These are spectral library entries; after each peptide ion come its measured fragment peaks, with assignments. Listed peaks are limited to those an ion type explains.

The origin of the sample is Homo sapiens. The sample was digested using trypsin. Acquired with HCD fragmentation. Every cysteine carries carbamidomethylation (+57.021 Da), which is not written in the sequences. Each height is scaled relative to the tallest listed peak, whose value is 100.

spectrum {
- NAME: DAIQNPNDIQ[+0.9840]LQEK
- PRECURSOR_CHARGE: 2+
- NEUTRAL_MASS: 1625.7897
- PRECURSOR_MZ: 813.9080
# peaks
1085.547 <100> y9;
242.150 <44> IQ internal;
300.155 <39> b3;
101.071 <39> imm(Q);
129.102 <38> y1-H2O;
187.071 <38> b2;
517.296 <35> y4;
243.109 <27> QN internal;
646.342 <24> y5;
327.129 <22> PND internal;
159.077 <21> a2;
147.113 <18> y1;
276.155 <18> y2;
387.185 <16> y3-NH3;
404.214 <16> y3;
543.275 <16> y9++;
759.423 <15> y6;
386.203 <15> y3-H2O;
258.144 <14> y2-H2O;
130.086 <12> y1-NH3;
988.494 <11> y8;
569.254 <11> PNDIQ[+0.9840] internal;
212.103 <10> NP internal;
272.162 <10> a3;
542.256 <10> b5;
440.213 <9> PNDI internal;
102.055 <9> imm(E);
525.230 <9> b5-NH3;
428.217 <8> b4;
655.322 <6> y11-H2O++;
682.335 <5> PNDIQ[+0.9840]L internal;
230.077 <5> ND internal;
628.329 <5> y5-H2O;
356.192 <5> IQN internal;
282.144 <5> b3-H2O;
1327.654 <4> y11;
258.108 <4> QE internal;
857.419 <4> y7-NH3;
215.114 <3> QN-CO internal;
185.128 <3> AI internal
}
How sure: strong

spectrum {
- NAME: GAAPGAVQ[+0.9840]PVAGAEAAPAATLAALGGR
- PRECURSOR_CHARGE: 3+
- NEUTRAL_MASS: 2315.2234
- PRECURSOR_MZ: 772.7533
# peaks
997.578 <100> y11;
175.119 <32> y1;
544.319 <25> y6;
829.487 <19> y9;
454.229 <18> PGAVQ[+0.9840] internal;
758.452 <17> y8;
325.187 <16> PGAV internal;
900.525 <15> y10;
240.134 <15> AAP internal;
396.223 <14> PVAGA internal;
525.265 <13> PVAGAE internal;
473.282 <13> y5;
657.403 <13> y7;
1068.616 <12> y12;
849.441 <12> b10;
524.282 <10> b7;
329.145 <10> AGAE internal;
226.118 <9> APG internal;
499.292 <9> y11++;
200.103 <9> b3;
129.066 <8> b2;
258.108 <8> GAE internal;
653.323 <7> b8;
289.162 <7> y3;
369.176 <7> EAAP internal;
341.181 <6> PAAT internal;
1139.654 <6> y13;
1319.655 <6> b16;
228.135 <6> GAV internal;
977.503 <6> b12;
920.483 <6> b11;
425.217 <5> b6;
402.245 <5> y4;
979.570 <5> y11-H2O;
242.150 <5> ALG internal;
272.124 <5> AEA internal;
313.186 <5> AALG internal
}
How sure: very strong

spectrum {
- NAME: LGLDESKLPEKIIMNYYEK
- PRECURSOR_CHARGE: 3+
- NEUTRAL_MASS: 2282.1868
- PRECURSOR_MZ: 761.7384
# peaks
960.453 <100> y7;
129.103 <77> y1-H2O;
847.359 <70> y6;
1073.539 <52> y8;
724.378 <52> y18+++ isotope;
1000.511 <51> y16++;
856.482 <42> b8;
1427.731 <41> y11;
662.383 <38> b12++;
743.393 <36> b7;
147.113 <35> y1;
1085.563 <34> y18++;
171.113 <33> b2;
716.326 <29> y5;
705.369 <29> y11-H2O++;
714.370 <27> y11++;
943.501 <26> y15++ isotope;
878.475 <26> y14++;
355.199 <26> PEK internal;
136.076 <24> imm(Y);
399.226 <24> b4;
724.044 <23> y18+++;
258.145 <22> y2-H2O;
605.840 <22> b11++;
1057.053 <21> y17++;
143.118 <20> a2;
439.221 <20> y3;
942.997 <19> y15++;
130.087 <17> y1-NH3;
705.038 <16> y17+++;
1082.575 <16> b10;
838.476 <14> b8-H2O;
199.181 <14> II-CO internal;
770.914 <14> y12++;
229.119 <13> LD internal;
468.283 <13> KLPE internal;
286.140 <13> GLD internal;
1210.668 <12> b11;
602.281 <12> y4;
718.923 <11> b13++;
245.077 <10> DE internal;
284.199 <10> b3;
581.372 <10> PEKII internal;
415.184 <10> y6-H2O++;
216.135 <10> SK internal;
653.879 <9> b12-H2O++ isotope;
1201.630 <9> y9;
227.102 <9> PE internal;
276.158 <9> y2;
667.344 <9> y16+++;
653.376 <9> b12-H2O++;
528.269 <8> b5;
227.176 <8> II internal
}
How sure: very strong